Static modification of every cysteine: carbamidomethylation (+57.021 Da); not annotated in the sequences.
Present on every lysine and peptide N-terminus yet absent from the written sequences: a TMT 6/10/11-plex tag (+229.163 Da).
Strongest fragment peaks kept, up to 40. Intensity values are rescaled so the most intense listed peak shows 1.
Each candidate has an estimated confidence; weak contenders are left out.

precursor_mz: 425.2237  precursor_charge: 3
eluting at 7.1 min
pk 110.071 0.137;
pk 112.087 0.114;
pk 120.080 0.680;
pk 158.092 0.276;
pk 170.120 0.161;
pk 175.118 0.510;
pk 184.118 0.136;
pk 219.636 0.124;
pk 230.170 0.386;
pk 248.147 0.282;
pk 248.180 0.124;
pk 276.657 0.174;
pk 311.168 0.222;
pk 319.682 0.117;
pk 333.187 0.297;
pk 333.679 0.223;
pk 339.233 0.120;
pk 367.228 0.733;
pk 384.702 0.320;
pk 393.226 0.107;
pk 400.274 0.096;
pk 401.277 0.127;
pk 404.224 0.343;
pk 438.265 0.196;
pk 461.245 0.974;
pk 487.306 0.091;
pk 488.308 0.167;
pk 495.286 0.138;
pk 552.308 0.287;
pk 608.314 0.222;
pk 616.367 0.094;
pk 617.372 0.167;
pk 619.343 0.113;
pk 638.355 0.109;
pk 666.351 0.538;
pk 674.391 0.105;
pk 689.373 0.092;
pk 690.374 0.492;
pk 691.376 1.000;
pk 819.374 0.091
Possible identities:
1. HAGGNFGASAR | 99%
PTMs: only the fixed ones
Explained intensity: 66%
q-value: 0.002
Species: Chaetomium thermophilum
Precursor neutral mass: 1272.649 Da
Termini: one end was not made by the enzyme
Residues the ladder does not order: S9-A10
Peak labels: 110.071 (imm. H), 112.087 (imm. R-NH3), 120.080 (imm. F), 158.092 (y1-NH3+), 175.118 (y1+), 184.118 (b1++), 219.636 (b2++), 230.170 (whole tag), 248.147 (b3++), 276.657 (b4++), 333.187 (y3+), 333.679 (b5++), 339.233 (a1+), 367.228 (b1+), 404.224 (y4+), 438.265 (b2+), 461.245 (y5+), 495.286 (b3+), 552.308 (b4+), 608.314 (y6+), 638.355 (a5+), 666.351 (b5+), 819.374 (y9-NH3+)

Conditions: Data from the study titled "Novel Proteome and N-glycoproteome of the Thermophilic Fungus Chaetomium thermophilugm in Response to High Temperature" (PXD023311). The sample was taken from Thermochaetoides thermophila. Sample details: strain: CGMCC 3.17990; material: mycelium; medium: CCM medium; time: 3 days growth; temperature: 30, 50 and 55 °C mixed in one TMT set; fraction: 12. Proteolysis: trypsin. For these measurements the instrument was Q Exactive Plus and fragmentation was done by HCD.